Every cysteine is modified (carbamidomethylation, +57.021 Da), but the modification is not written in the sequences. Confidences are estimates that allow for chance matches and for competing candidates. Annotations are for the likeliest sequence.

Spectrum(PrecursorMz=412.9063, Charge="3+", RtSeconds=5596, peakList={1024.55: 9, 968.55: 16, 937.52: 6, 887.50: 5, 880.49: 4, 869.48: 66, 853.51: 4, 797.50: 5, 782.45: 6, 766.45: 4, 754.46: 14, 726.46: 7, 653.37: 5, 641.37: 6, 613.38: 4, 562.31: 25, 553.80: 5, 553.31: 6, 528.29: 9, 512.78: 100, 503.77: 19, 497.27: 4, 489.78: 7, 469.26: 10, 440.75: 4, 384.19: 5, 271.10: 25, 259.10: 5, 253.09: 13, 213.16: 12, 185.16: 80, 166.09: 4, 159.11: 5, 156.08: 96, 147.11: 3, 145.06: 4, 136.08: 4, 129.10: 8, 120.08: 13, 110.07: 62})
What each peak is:
- 156.08: y1
- 271.10: y2
- 384.19: y3
- 497.27: y4
- 653.37: y5
- 766.45: y6
- 440.75: y7^2
- 937.52: y8
- 469.26: y8^2
- 1024.55: y9
- 512.78: y9^2
- 562.31: y10^2
- 213.16: b2
- 253.09: y2-H2O
- 503.77: y9-H2O^2
- 553.31: y10-H2O^2
- 553.80: y10-NH3^2
- 185.16: a2
- 145.06: int(SG)
- 259.10: int(SGN)
- 110.07: Imm-H
Proposed peptide: IVSGNLRILDH - 0.99
Modified residues: none
Chemical formula: C54H93N17O16
Calculated monoisotopic mass: 1235.6986 Da
Precursor mass error: -1.3 ppm
Explained intensity: 73%
Cleavages seen: 10 of 10
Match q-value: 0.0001
Protein match: UTP--glucose-1-phosphate uridylyltransferase (UGP2, Q16851)
Location: 498-508
Organism: Homo sapiens
Neutral mass: 1235.697 Da
Residues whose order the peaks leave open: none

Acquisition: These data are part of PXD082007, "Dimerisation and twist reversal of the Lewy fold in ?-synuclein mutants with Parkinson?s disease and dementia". The sample was taken from Homo sapiens. Enzymatic digestion was performed using trypsin. The fragmentation method was HCD.